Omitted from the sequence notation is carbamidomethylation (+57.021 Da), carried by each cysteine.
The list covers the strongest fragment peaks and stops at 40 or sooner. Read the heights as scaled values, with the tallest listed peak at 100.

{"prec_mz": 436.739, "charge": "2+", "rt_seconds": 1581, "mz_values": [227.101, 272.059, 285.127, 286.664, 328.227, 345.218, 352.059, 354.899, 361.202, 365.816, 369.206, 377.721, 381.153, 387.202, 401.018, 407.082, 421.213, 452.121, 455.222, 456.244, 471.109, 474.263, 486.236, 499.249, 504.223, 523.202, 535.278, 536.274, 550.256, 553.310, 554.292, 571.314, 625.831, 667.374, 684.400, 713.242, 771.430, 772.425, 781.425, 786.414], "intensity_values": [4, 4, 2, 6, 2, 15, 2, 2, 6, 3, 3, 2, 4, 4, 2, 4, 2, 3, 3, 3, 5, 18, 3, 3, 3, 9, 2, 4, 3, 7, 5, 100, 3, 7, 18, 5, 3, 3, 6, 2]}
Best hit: TSLPEGIR (high, 90%)
Molecular formula: C37H65N11O13
Monoisotopic mass: 871.4763 Da
Explained intensity: 62%
Bond coverage: 5 of 7
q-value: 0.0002
Order taken from the database: G6-R8
Ion assignments: y3 +GIR (345.218) | y4 +E (474.263) | y5 +P (571.314) | y6 +L (684.400) | y7 +S (771.430) | y5-H2O (553.310) | y5-NH3 (554.292) | y6-NH3 (667.374) | int PE (227.101)

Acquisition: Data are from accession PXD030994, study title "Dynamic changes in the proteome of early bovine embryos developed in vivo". Derived from Bos taurus. Conditions of this sample: strain: Holstein (donor dams); material: pooled embryos; setting: developed in vivo; time: blastocyst. Proteolysis: trypsin. Acquisition was done on timsTOF Pro.